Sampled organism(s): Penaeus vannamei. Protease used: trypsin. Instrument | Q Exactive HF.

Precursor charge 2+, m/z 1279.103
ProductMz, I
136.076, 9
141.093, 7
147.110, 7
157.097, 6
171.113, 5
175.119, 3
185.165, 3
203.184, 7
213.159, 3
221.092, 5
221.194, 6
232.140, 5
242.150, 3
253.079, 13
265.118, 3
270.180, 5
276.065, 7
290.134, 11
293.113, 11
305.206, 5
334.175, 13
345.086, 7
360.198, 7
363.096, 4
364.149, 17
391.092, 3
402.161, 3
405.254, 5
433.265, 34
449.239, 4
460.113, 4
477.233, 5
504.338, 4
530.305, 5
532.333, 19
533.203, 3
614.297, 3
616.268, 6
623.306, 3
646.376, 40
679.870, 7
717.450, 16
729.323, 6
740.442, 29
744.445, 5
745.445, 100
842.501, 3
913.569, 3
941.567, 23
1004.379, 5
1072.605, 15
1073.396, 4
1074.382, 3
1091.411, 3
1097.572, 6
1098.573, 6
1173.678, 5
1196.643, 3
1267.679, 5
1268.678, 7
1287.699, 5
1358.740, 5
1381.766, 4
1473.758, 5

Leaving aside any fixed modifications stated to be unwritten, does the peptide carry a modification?
Yes, it bears an iTRAQ 8-plex tag on the N-terminus and carbamidomethylation on C12.

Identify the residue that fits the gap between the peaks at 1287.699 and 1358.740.
Measured gap 71.041 versus residue mass 71.037: a match to alanine (A).

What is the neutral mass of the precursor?
2556.191 Da, calculated as (m/z − 1.00728) × 2.

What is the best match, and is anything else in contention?
[iTRAQ8plex]-QVNVPVMTNADC[Carbamidomethyl]DSVYGIVGD 0.99

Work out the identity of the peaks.
y(3) +VGD	290.13
y(6) +YGI	623.31
b(1) +[iTRAQ8plex]-Q	433.27
b(2) +V	532.33
b(3) +N	646.38
b(4) +V	745.45
b(5) +P	842.50
b(6) +V	941.57
b(7) +M	1072.61
b(9) +TN	1287.70
b(10) +A	1358.74
b(11) +D	1473.76
a(2)	504.34
a(4)	717.45
a(6)	913.57
int. VG	157.10
int. GI	171.11
int. IV-CO	185.17
int. IV	213.16
int. YG	221.09
int. GIV	270.18
int. DC[Carbamidomethyl]	276.07
int. YGI	334.18
int. C[Carbamidomethyl]DS-H2O	345.09
int. C[Carbamidomethyl]DS	363.10
int. DC[Carbamidomethyl]D	391.09
int. TNAD	402.16
int. PVMTNA	614.30
imm. Y	136.08